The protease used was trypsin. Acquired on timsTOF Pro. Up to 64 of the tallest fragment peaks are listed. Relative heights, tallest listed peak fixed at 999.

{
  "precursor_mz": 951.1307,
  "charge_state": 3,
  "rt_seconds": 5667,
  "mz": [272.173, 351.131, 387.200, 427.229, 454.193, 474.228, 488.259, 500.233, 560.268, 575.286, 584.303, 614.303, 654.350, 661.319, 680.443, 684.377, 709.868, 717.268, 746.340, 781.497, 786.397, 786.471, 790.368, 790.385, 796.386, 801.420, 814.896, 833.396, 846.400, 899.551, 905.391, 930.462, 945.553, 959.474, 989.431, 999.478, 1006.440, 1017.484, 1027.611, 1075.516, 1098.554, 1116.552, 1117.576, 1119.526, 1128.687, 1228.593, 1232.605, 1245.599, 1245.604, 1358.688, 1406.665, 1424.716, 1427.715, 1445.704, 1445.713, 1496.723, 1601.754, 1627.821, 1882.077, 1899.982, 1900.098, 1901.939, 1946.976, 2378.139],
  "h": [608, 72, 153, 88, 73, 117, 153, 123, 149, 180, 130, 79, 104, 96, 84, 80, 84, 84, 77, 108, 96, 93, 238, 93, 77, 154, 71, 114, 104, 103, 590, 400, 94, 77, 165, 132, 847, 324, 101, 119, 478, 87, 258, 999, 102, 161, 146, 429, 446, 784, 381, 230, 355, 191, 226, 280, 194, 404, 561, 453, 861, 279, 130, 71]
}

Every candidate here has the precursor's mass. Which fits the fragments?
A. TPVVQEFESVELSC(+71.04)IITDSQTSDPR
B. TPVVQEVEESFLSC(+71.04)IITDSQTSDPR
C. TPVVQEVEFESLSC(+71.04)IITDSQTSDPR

Select A (TPVVQEFESVELSC(+71.04)IITDSQTSDPR).

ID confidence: 99%
Fragment matches:
y2	272.17
y3	387.20
y4	474.23
y5	575.29
y7	790.37
y8	905.39
y9	1006.44
y10	1119.53
y10++	560.27
y11	1232.61
y12	1406.67
b6	654.35
b7	801.42
b8	930.46
b9	1017.48
b10	1116.55
b11	1245.60
b12	1358.69
b13	1445.71
b17	1946.98
b21	2378.14
y9-NH3	989.43
b9-H2O	999.48
b10-H2O	1098.55
b11-NH3	1228.59
b13-H2O	1427.72
b14-H2O	1601.75